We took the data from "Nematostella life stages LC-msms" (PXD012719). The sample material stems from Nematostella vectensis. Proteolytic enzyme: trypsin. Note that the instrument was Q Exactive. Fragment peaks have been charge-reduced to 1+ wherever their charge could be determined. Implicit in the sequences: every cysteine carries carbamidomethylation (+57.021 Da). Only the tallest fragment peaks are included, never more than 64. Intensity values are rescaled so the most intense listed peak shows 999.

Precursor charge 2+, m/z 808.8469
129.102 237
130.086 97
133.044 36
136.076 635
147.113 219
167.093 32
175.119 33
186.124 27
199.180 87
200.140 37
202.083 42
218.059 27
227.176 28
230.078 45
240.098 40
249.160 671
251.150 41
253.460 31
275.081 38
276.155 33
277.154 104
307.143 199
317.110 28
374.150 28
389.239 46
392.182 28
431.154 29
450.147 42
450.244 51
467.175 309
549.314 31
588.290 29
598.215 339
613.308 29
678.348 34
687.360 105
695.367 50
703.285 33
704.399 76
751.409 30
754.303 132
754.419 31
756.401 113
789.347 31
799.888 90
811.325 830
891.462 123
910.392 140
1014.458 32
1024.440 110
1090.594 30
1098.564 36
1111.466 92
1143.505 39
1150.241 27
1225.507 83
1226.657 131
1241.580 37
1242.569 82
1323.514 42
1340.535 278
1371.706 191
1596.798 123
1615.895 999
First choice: YIDNSNVGGVMCCK
Est. probability: 0.99
PTMs: only the fixed ones
Mass error: -0.0 ppm
Bonds covered: 11 of 13
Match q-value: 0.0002
Protein match: MAM and LDL-receptor class A domain-containing protein (NEMVEDRAFT_v1g239043, A7RL31)
Position in protein: 4436-4449
Organism: Nematostella vectensis
Stretches of unproven order: Y1-I2, G9-V10
Identified fragments: y7 (811.33); a2 (249.16); immonium Y (136.08); y4 (598.22); y3 (467.18); y12 (1340.54); y1-H2O (129.10); y1 (147.11); y2 (307.14); y8 (910.39); y6 (754.30); y9 (1024.44); b2 (277.15); y1-NH3 (130.09); y10 (1111.47); y11 (1225.51); int DN (230.08); y3-NH3 (450.15); int NS (202.08); y12-NH3 (1323.51); immonium C(cam) (133.04); b7-NH3 (789.35); int DNSN (431.15); b3 (392.18); int DNS (317.11)